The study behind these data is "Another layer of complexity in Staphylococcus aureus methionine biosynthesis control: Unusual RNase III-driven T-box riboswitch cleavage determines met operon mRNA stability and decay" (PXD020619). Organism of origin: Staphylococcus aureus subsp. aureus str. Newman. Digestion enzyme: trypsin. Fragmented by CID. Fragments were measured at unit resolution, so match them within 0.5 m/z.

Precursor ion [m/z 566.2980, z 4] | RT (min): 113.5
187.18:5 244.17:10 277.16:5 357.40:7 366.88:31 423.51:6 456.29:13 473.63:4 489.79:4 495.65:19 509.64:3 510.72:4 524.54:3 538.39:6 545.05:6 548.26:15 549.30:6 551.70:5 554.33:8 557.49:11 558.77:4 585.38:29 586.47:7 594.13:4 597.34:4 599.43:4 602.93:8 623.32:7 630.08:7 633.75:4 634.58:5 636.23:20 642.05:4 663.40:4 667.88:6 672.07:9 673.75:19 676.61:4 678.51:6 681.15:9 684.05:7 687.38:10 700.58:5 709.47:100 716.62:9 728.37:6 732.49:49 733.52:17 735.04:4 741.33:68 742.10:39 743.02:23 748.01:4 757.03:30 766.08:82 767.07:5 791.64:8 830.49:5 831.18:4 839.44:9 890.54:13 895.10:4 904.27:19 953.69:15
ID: RISEIEKMEEDGLFEVLPK
Match probability: 99%
Modified residues: none
Molecular formula: C100H164N24O33S
Monoisotopic mass: 2261.1613 Da
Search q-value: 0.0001
Protein: Small ribosomal subunit protein uS2 (rpsB, A6QGF6)
Protein positions: 113-131
Marked peaks: 244.17 [y2] | 366.88 [y6^2] | 456.29 [y4] | 558.77 [b9^2] | 585.38 [y5] | 586.47 [y5 isotope] | 599.43 [b5] | 623.32 [b10^2] | 636.23 [y16^3 or b16^3] | 672.07 [b11-H2O^2] | 673.75 [b17^3] | 681.15 [b11^2] | 709.47 [b12^2] | 728.37 [b6] | 732.49 [y6] | 733.52 [y6 isotope] | 757.03 [b13-H2O^2] | 766.08 [b13^2] | 839.44 [b14^2 or b7-NH3] | 904.27 [b15^2] | 953.69 [y16^2 or b16^2]